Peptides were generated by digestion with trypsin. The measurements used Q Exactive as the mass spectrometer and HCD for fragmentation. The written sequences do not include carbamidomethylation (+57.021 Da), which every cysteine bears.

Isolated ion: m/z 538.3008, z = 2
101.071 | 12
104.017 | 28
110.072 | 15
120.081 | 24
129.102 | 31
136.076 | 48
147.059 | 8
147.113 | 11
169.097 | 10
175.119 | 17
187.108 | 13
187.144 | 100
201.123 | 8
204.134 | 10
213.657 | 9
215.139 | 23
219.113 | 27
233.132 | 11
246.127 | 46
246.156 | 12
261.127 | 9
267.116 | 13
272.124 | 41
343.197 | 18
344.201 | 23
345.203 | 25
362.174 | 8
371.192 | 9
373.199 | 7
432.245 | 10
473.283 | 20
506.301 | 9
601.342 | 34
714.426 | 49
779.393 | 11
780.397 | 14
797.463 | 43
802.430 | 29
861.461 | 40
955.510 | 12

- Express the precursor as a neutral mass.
  By the relation M = (m/z − 1.00728) × 2, M is 1074.587 Da.

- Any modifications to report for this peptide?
  Yes, the peptide is modified: oxidation on M3.

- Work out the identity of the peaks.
  187.144 is a(2), 714.426 is y(6), 797.463 is y(7)-CH4SO, 861.461 is y(7), 601.342 is y(5), 215.139 is b(2), 473.283 is y(4), 175.119 is y(1), 101.071 is Q immonium, 246.156 is y(2), 506.301 is precursor-CH4SO^2, 362.174 is b(3)

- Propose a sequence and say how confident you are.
  TLM[Oxidation]LQNIAR (prob. 0.99)

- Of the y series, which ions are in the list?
  y1, y2, y4, y5, y6 and y7.

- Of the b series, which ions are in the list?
  b2 and b3.

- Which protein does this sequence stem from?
  Transcription termination factor Rho (rho, A0A0C9P9X4), residues 185 to 193.